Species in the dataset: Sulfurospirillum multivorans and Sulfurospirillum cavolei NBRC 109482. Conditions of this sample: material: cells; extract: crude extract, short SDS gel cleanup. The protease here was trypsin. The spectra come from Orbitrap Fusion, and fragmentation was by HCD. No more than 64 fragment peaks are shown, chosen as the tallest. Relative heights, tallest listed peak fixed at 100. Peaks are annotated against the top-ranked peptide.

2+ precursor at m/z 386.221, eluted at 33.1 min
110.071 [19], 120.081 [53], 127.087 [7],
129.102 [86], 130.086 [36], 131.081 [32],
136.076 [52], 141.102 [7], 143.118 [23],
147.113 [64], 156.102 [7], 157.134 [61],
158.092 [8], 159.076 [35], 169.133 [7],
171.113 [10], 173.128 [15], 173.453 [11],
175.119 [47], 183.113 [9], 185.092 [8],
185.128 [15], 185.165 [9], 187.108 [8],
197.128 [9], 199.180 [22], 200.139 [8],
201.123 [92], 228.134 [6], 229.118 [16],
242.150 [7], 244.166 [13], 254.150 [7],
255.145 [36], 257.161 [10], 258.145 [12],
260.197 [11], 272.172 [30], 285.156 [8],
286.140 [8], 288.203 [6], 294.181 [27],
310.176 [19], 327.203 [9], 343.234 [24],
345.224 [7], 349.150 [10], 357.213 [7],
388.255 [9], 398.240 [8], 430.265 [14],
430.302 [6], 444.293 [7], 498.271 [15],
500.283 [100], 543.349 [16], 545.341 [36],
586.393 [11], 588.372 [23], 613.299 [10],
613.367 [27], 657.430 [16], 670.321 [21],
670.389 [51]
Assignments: 131.081 = a2 | 158.092 = y1-NH3 | 159.076 = b2 | 175.119 = y1 | 244.166 = a3 | 254.150 = b3-H2O | 255.145 = y2-NH3 | 272.172 = y2 | 286.140 = internal GID | 500.283 = y4 | 613.367 = y5 | 670.389 = y6
Candidates:
1. TGIDLPR | 99%
Modifications: none | Monoisotopic mass: 770.4287 Da | Intensity explained: 28% | Bonds covered: 5 of 6 | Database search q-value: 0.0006 | Order taken from the database: D4-L5